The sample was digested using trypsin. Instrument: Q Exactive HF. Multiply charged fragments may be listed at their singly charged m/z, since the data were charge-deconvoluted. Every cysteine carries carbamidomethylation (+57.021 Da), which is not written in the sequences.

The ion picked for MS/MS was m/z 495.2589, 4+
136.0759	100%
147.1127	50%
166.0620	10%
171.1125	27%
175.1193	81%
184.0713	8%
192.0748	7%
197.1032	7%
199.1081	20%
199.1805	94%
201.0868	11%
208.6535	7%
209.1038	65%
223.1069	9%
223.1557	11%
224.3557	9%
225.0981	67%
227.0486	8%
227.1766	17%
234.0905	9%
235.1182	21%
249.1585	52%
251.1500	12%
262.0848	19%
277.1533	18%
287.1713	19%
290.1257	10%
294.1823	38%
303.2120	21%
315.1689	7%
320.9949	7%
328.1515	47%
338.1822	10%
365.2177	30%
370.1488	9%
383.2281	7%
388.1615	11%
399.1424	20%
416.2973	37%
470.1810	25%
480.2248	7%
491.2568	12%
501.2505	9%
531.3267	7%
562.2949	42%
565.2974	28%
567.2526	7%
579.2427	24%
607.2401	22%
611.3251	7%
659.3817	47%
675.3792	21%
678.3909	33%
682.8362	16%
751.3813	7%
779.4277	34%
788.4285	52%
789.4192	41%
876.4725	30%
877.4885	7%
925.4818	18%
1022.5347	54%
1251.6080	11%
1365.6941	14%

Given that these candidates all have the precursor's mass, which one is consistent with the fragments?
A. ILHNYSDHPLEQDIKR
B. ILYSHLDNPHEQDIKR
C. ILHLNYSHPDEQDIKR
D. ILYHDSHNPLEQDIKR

Answer: B
b and y ions with a match: 8 for A, 14 for B, 8 for C and 8 for D.

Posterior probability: 0.99
Explained peaks: 175.1193 y1; 303.2120 y2; 416.2973 y3; 208.6535 y3++; 531.3267 y4; 659.3817 y5; 788.4285 y6; 925.4818 y7; 1022.5347 y8; 1251.6080 y10; 682.8362 y11++; 751.3813 y12++; 501.2505 y12+++; 227.1766 b2; 199.1805 a2; 338.1822 int(SHL); 370.1488 int(YSH-H2O); 388.1615 int(YSH); 136.0759 immonium Y